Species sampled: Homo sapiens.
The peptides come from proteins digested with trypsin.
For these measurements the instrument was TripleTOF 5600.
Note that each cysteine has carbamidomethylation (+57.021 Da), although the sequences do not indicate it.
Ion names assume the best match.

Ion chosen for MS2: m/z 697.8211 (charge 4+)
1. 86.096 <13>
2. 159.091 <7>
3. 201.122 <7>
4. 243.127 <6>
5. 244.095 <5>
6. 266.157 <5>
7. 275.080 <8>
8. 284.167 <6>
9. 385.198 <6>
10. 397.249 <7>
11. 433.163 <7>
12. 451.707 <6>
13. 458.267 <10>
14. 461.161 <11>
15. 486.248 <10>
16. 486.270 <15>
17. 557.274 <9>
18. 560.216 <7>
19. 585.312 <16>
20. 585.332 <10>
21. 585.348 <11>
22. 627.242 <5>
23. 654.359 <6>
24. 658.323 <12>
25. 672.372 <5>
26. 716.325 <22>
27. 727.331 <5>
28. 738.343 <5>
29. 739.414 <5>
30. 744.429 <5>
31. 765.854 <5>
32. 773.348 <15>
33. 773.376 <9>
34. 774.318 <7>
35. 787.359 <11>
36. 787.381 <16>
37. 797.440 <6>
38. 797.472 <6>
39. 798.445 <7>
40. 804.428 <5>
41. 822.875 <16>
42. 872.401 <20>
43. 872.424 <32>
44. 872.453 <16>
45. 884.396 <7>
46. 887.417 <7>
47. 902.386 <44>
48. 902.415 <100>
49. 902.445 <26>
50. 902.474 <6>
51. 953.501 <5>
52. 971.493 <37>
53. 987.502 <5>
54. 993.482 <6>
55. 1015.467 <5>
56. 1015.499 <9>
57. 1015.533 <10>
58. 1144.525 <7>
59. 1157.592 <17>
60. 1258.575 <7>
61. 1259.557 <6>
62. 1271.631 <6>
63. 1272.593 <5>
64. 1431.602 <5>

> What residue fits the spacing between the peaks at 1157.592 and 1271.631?
The gap equals 114.039 and corresponds to asparagine (N), which has a residue mass of 114.043.

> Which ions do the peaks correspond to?
y2+ +HK = 284.17; y3+ +L = 397.25; y4+ +C = 557.27; y5+ +T = 658.32; y6+ +D = 773.35; y7+ +V = 872.42; y8+ +V = 971.49; y8++ = 486.25; y9+ +W = 1157.59; y10+ +N = 1271.63; y11++ +C = 716.33; y12++ +V = 765.85; y13++ +N = 822.88; y14++ +E = 887.42; b4+ = 486.27; b5+ +V = 585.33; b6+ +S = 672.37; b7+ +D = 787.38; b8+ +D = 902.42; b8++ = 451.71; b9+ +L = 1015.50; b10+ +E = 1144.53; b11+ +N = 1258.58; y2-H2O+ = 266.16; y8-H2O+ = 953.50; b6-H2O+ = 654.36; b7-H2O++ = 385.20; b8-H2O+ = 884.40; a4+ = 458.27; a9+ = 987.50; int(CN) = 275.08; imm L/I = 86.10; imm W = 159.09

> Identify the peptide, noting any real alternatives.
SRLEVSDDLENVCNWVVDTCLHK - confident, 99%

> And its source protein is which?
Protein phosphatase 1B (PPM1B, O75688), residues 260 to 282.

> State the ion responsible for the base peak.
The m/z 902.415 peak is b8+, meaning the first 8 residues (SRLEVSDD), charge 1+.

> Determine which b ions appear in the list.
b4, b5, b6, b7, b8, b9, b10 and b11.